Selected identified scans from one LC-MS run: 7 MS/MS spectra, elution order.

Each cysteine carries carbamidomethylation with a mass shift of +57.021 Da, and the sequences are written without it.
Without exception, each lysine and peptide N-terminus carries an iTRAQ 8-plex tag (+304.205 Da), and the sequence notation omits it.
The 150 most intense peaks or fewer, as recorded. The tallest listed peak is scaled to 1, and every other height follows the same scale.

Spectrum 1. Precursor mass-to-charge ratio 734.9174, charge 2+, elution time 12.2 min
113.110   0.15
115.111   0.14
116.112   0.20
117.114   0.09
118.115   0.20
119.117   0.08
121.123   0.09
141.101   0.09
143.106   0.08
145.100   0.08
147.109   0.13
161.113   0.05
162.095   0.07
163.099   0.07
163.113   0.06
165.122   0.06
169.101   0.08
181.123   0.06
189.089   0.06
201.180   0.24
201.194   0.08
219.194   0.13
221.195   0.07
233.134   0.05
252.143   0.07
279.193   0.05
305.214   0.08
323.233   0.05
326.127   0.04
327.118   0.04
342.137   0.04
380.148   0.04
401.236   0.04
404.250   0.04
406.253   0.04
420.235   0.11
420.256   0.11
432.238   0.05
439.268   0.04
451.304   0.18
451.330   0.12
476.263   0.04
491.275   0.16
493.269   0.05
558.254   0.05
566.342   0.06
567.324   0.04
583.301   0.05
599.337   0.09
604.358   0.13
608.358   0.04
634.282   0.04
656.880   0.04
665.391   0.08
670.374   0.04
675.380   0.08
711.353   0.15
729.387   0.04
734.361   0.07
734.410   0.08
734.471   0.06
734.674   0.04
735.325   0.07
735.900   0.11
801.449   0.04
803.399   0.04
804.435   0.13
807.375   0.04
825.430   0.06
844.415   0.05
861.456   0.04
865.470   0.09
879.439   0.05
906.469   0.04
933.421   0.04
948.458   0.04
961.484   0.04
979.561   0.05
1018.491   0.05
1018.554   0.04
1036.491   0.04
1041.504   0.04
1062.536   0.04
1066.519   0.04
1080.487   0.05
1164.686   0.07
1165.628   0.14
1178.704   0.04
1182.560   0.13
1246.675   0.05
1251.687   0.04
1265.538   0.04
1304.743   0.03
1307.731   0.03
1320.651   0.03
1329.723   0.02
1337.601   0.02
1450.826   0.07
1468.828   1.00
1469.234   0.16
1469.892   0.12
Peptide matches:
  DALAEVDK (confidence 90%)
Chemical formula: C50[13C]14H109N15[15N]2O21
Cleavages seen: 5 of 7
Organism: Arachis hypogaea
Explained peaks: tag reporter at 113.11, tag reporter at 115.11, tag reporter at 116.11, tag reporter at 117.11, tag reporter at 118.12, tag reporter at 119.12, b1 at 420.24, b2 at 491.28, y2 at 566.34, b3 at 604.36, b5 at 804.44

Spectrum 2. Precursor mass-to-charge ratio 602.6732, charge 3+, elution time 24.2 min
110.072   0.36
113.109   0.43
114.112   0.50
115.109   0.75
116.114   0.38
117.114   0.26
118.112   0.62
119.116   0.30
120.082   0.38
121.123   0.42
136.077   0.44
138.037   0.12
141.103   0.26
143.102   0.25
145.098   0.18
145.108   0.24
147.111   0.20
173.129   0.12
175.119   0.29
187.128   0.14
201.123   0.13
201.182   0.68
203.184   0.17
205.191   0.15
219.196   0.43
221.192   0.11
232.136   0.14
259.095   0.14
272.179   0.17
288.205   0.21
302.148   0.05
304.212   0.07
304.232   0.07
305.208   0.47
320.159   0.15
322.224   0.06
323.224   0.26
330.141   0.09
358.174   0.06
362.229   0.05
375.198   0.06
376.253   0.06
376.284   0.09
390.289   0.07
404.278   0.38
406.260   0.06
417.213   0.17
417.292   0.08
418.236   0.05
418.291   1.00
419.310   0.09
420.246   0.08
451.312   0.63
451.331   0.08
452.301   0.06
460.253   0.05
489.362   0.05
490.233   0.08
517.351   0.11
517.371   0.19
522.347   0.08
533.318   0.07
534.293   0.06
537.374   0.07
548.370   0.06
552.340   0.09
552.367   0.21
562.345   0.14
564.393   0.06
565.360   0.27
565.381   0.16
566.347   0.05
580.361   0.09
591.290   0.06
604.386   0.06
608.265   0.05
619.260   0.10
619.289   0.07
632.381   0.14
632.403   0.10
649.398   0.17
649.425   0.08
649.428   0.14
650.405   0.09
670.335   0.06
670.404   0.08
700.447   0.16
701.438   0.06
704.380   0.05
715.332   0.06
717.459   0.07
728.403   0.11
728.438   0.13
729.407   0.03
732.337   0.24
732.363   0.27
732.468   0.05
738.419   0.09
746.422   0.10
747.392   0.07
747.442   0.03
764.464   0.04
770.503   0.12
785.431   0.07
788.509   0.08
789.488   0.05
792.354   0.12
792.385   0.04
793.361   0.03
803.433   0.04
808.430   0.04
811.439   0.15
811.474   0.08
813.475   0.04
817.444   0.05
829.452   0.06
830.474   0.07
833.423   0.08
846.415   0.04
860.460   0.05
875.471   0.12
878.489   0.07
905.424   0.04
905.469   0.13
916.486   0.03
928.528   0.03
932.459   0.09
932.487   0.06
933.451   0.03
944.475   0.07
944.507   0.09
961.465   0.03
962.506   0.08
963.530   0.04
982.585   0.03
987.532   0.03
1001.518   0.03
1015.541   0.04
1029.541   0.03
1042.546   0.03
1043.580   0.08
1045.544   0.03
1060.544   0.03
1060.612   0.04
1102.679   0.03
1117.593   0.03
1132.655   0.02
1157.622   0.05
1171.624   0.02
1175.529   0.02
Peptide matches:
  IFYTVDNPTK (confidence 99%)
Chemical formula: C70[13C]14H132N18[15N]2O23
Cleavages seen: 8 of 9
Organism: Arachis hypogaea
Explained peaks: tag reporter at 113.11, tag reporter at 114.11, tag reporter at 115.11, tag reporter at 116.11, tag reporter at 117.11, tag reporter at 118.11, tag reporter at 119.12, tag reporter at 121.12, imm Y at 136.08, b1 at 418.29, y1 at 451.31, a2 at 537.37, y2 at 552.37, b2 at 565.36, y3-NH3 at 632.38, y3 at 649.43, a3 at 700.45, b3 at 728.44, y4-NH3 at 746.42, b4-H2O at 811.47, y5 at 878.49, b5 at 928.53, b6 at 1043.58, y7-H2O at 1060.61, b7 at 1157.62

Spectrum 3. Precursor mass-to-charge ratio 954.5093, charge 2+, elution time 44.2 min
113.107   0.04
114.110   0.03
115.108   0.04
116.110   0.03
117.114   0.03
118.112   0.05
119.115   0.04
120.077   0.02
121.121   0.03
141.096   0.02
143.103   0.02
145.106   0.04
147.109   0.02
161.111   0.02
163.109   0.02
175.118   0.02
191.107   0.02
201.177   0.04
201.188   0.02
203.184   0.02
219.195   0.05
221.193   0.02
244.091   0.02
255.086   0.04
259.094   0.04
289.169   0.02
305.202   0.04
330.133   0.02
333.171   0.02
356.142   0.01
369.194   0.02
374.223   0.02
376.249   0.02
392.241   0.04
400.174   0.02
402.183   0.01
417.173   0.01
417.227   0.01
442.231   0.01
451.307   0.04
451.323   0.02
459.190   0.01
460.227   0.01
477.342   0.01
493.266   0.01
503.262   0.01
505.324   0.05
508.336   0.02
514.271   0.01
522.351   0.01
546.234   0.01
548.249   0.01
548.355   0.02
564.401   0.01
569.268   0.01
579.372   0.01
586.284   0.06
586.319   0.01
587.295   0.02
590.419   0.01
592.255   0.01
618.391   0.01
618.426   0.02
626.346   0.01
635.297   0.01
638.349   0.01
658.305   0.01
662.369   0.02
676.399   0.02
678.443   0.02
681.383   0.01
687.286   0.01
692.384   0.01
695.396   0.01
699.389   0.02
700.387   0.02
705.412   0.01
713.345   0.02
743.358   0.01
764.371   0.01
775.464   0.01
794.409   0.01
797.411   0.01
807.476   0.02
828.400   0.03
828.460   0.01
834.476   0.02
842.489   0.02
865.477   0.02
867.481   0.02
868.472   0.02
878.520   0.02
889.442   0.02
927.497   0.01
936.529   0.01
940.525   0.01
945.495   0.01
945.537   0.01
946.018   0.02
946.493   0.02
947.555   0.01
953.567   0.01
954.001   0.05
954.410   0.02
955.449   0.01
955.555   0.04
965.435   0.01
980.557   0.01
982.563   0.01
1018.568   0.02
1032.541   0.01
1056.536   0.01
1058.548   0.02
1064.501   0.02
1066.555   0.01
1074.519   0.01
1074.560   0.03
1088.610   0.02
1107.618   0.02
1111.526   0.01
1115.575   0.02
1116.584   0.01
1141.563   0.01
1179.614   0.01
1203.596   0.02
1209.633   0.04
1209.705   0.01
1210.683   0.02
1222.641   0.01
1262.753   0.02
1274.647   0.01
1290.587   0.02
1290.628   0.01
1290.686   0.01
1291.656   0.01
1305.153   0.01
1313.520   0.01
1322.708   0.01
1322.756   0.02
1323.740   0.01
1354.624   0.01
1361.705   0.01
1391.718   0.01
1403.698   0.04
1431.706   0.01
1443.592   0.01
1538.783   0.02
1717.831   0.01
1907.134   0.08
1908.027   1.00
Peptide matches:
  SLLSEFVEIPAENR (confidence 90%)
Chemical formula: C78[13C]7H138N21[15N]O27
Cleavages seen: 9 of 13
Organism: Arachis hypogaea
Explained peaks: tag reporter at 113.11, tag reporter at 114.11, tag reporter at 115.11, tag reporter at 116.11, tag reporter at 117.11, tag reporter at 118.11, tag reporter at 119.12, tag reporter at 121.12, y1 at 175.12, b1 at 392.24, a2 at 477.34, b2 at 505.32, y5-NH3 at 569.27, y5 at 586.28, a3 at 590.42, y6 at 699.39, b5 at 834.48, y8 at 927.50, precursor-H2O 2+ at 945.50, precursor-NH3 2+ at 946.02, y9-H2O at 1056.54, y9 at 1074.56, y10 at 1203.60, y11 at 1290.63, b9 at 1322.76, y12 at 1403.70, precursor at 1908.03

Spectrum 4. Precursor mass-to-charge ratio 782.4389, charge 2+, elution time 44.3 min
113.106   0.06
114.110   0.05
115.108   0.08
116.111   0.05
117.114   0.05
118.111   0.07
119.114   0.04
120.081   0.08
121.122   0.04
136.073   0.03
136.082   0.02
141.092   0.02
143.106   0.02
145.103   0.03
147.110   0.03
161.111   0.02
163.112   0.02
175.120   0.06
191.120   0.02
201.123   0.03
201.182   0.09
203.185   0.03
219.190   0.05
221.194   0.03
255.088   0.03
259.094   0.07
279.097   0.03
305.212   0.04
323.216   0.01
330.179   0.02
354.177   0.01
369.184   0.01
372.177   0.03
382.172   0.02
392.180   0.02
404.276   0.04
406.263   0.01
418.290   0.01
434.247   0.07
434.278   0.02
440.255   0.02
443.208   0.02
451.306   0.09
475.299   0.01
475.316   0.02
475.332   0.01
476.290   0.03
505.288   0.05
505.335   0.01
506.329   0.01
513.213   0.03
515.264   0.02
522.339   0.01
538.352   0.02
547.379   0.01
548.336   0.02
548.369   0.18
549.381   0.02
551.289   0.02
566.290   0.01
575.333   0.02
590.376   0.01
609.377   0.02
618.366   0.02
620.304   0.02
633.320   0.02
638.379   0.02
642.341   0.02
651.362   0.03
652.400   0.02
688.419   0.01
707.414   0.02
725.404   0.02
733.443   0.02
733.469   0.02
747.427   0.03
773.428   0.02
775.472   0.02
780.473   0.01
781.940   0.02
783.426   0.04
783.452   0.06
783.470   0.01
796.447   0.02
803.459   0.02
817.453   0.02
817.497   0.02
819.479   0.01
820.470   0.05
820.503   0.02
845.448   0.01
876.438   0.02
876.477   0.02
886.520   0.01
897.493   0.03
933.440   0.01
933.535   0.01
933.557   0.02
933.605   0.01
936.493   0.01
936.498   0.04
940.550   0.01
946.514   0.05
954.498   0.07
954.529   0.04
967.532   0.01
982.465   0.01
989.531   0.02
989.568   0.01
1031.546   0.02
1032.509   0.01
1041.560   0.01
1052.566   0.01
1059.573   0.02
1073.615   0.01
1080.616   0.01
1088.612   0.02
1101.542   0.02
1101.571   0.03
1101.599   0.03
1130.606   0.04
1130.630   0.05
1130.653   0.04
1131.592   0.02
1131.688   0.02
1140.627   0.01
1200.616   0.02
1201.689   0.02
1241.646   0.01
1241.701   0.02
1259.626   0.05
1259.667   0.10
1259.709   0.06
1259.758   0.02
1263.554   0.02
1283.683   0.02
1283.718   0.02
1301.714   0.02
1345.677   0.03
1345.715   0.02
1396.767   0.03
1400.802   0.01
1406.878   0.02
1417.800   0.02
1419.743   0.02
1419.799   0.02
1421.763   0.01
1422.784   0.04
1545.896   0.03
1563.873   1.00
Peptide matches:
  EAIEELVSLTR (confidence 90%)
Chemical formula: C61[13C]7H118N17[15N]O23
Cleavages seen: 8 of 10
Explained peaks: tag reporter at 113.11, tag reporter at 114.11, tag reporter at 115.11, tag reporter at 116.11, tag reporter at 117.11, tag reporter at 118.11, tag reporter at 119.11, tag reporter at 121.12, y1 at 175.12, intact tag at 305.21, a1 at 406.26, b1 at 434.25, y4 at 476.29, b2 at 505.29, a3 at 590.38, b3 at 618.37, b4 at 747.43, precursor-H2O 2+ at 773.43, b5 at 876.48, y8 at 946.51, b6 at 989.53, b7 at 1088.61, y10 at 1130.65

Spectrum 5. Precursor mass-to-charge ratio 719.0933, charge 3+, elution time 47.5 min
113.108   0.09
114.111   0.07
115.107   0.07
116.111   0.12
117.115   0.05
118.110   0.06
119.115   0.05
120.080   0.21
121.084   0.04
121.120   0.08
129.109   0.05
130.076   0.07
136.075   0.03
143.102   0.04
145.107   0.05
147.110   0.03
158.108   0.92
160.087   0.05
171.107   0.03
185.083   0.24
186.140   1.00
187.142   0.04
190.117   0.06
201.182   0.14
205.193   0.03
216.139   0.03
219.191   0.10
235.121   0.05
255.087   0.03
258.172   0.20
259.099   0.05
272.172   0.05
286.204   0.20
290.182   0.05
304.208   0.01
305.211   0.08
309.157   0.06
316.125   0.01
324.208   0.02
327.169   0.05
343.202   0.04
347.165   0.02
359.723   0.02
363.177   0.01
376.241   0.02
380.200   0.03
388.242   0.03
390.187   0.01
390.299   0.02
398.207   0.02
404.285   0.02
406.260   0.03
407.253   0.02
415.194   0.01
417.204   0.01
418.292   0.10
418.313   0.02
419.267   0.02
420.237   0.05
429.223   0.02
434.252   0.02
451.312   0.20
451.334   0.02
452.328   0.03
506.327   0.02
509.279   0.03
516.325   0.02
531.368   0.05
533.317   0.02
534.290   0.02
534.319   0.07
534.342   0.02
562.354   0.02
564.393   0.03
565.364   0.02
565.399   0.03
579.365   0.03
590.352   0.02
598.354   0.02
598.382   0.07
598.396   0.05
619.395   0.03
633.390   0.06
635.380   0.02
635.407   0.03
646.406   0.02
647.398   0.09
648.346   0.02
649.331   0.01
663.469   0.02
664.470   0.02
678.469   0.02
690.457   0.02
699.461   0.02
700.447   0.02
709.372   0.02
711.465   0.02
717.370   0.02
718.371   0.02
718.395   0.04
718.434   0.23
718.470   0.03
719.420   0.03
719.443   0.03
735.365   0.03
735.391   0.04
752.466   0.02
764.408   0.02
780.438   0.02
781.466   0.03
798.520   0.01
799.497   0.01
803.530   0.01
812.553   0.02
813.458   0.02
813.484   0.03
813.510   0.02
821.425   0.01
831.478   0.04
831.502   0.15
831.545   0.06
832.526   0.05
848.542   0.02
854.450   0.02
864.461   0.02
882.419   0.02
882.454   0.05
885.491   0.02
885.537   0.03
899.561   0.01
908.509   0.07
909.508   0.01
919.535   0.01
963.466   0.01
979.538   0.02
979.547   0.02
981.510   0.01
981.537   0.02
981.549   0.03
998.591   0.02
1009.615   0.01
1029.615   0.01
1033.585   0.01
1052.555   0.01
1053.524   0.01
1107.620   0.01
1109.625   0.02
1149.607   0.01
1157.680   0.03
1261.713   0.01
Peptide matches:
  TQLALPTQISSLFK (confidence 90%)
Chemical formula: C85[13C]14H167N23[15N]2O27
Cleavages seen: 9 of 13
Explained peaks: tag reporter at 113.11, tag reporter at 114.11, tag reporter at 115.11, tag reporter at 116.11, tag reporter at 117.12, tag reporter at 118.11, tag reporter at 119.12, tag reporter at 121.12, intact tag at 305.21, b1 at 406.26, y1 at 451.31, a2 at 506.33, b2 at 534.32, y2 at 598.38, a3 at 619.40, b3 at 647.40, y3 at 711.47, y4-NH3 at 781.47, b5-H2O at 813.51, y5 at 885.54, b7 at 1029.62, y7-NH3 at 1109.63, b8 at 1157.68

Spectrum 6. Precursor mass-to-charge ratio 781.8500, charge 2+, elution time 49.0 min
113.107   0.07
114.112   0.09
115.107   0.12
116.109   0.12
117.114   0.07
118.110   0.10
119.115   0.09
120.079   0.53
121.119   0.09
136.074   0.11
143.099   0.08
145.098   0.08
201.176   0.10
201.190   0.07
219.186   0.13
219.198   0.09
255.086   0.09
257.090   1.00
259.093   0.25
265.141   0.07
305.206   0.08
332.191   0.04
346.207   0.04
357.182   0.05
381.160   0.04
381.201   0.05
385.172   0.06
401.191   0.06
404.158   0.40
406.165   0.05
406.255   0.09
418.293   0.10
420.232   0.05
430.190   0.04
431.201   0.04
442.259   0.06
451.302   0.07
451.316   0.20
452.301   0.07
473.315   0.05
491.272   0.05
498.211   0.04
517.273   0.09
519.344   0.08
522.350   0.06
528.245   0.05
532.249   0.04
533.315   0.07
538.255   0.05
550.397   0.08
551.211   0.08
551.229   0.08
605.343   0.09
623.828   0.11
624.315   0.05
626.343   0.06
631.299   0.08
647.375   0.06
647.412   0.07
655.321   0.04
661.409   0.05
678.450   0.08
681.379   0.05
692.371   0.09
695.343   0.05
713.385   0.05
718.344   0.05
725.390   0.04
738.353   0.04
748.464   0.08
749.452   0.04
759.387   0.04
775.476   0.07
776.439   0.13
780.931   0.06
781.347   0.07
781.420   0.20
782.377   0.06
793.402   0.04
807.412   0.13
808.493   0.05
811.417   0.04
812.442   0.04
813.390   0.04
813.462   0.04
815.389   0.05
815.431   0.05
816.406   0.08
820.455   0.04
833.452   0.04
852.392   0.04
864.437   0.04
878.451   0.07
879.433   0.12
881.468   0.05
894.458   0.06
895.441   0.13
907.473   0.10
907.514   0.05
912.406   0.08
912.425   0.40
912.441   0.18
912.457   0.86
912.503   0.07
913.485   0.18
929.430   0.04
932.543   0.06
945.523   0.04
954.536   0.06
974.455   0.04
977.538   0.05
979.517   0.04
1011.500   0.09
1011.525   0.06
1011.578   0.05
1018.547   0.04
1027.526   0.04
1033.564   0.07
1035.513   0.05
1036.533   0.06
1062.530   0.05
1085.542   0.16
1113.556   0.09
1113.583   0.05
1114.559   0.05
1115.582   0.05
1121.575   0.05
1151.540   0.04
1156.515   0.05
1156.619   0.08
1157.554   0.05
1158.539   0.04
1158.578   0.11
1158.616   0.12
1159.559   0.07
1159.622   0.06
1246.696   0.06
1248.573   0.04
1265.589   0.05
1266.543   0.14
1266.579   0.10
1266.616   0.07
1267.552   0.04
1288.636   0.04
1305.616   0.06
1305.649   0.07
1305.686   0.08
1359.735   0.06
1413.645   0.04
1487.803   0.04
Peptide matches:
  TLQEMEDDFM (confidence 90%)
Chemical formula: C59[13C]7H103N14[15N]O24S2
Cleavages seen: 9 of 9
Explained peaks: tag reporter at 113.11, tag reporter at 114.11, tag reporter at 115.11, tag reporter at 116.11, tag reporter at 117.11, tag reporter at 118.11, tag reporter at 119.12, tag reporter at 121.12, b1 at 406.26, b2 at 519.34, b3 at 647.41, b4 at 776.44, b5 at 907.47, b6 at 1036.53, b7 at 1151.54, b8-H2O at 1248.57, b8 at 1266.58, b9 at 1413.65

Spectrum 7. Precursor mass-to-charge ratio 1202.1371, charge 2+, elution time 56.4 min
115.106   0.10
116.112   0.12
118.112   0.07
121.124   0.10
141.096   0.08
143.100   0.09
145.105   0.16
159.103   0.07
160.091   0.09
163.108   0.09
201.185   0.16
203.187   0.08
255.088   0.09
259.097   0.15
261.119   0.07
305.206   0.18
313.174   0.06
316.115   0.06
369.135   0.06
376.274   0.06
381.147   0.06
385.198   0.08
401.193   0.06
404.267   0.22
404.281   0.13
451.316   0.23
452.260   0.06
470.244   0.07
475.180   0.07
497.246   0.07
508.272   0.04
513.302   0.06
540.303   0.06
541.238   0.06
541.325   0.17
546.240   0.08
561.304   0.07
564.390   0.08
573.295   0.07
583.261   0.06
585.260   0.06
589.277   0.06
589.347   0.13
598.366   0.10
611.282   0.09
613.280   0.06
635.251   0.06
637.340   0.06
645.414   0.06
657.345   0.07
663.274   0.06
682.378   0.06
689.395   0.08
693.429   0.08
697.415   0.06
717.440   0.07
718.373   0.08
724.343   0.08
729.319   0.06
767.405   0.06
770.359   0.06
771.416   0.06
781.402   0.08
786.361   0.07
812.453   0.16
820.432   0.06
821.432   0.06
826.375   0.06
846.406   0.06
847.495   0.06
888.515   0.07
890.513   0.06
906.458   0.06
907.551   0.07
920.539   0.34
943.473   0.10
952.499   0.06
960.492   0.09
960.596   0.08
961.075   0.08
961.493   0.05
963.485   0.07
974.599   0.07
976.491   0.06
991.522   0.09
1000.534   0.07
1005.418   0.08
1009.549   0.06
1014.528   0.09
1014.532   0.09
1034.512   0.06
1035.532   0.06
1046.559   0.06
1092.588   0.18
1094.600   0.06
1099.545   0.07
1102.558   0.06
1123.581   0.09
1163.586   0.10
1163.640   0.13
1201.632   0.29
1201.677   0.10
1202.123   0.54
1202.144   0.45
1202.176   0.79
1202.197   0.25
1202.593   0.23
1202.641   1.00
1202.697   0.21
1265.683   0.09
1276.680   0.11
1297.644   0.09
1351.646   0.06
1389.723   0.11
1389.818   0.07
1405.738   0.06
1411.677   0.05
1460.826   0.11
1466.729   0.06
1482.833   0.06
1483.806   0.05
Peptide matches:
  VHGVDMAILAGDALFPLGFR (confidence 90%)
Chemical formula: C104[13C]7H175N28[15N]O28S
Cleavages seen: 10 of 19
Organism: Arachis hypogaea
Explained peaks: tag reporter at 115.11, tag reporter at 116.11, tag reporter at 118.11, b1 at 404.28, y5 at 589.35, b3 at 598.37, b5 at 812.45, y8 at 920.54, y19-H2O 2+ at 991.52, y19 2+ at 1000.53, b7 at 1014.53, y10 at 1092.59, y11 at 1163.64, y12 at 1276.68, y13 at 1389.82, y14 at 1460.83, b12 at 1483.81

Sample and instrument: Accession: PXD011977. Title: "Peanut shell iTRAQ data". In terms of species, the sample is from Arachis hypogaea. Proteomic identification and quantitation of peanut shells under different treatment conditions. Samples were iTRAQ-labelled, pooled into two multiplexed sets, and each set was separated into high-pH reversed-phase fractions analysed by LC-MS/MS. Experimental condition: run type: fraction series; material: shell; extract: high-pH reversed-phase peptide fraction; itraq channels: mixed treatment conditions. The enzyme used for digestion was trypsin. The mass spectrometer used for acquisition was TripleTOF 5600.